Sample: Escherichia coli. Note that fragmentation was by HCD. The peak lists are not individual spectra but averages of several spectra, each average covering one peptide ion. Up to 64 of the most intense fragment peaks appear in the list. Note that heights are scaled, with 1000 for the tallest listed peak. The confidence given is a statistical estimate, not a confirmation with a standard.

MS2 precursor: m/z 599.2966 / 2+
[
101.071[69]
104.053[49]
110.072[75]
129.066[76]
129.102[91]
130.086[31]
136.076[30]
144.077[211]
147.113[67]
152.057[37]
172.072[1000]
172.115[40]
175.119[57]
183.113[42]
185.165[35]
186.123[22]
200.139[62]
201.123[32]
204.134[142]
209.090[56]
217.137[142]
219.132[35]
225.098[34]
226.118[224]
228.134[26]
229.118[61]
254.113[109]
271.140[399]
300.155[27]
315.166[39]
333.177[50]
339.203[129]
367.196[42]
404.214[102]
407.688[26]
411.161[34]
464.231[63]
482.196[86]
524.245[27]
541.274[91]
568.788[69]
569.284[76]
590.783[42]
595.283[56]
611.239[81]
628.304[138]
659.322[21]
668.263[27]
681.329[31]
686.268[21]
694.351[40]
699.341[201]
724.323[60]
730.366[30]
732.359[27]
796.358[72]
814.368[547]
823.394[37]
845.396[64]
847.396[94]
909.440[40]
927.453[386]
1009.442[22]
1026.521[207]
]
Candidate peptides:
  [Carbamyl]-QVIDASHAEGK | 99%
Theoretical neutral mass: 1196.5786 Da
Matched intensity: 71%
Protein: Phosphoenolpyruvate-protein phosphotransferase (ptsI, P08839)
Position in protein: 487-497
Taxon: Escherichia coli
Stretches of unproven order: none
Assigned peaks:
mz,ion
147.113,y1
204.134,y2
333.177,y3
404.214,y4
541.274,y5
628.304,y6
699.341,y7
814.368,y8
407.688,y8^2+
927.453,y9
464.231,y9^2+
1026.521,y10
172.072,b1
271.140,b2
129.102,y1-H2O
130.086,y1-NH3
186.123,y2-H2O
315.166,y3-H2O
524.245,y5-NH3
681.329,y7-H2O
796.358,y8-H2O
909.440,y9-H2O
254.113,b2-NH3
367.196,b3-NH3
144.077,a1
590.783,p-NH3^2+
201.123,internal ID-CO
225.098,internal SH
229.118,internal ID
300.155,internal IDA
411.161,internal DASH
101.071,immonium Q
110.072,immonium H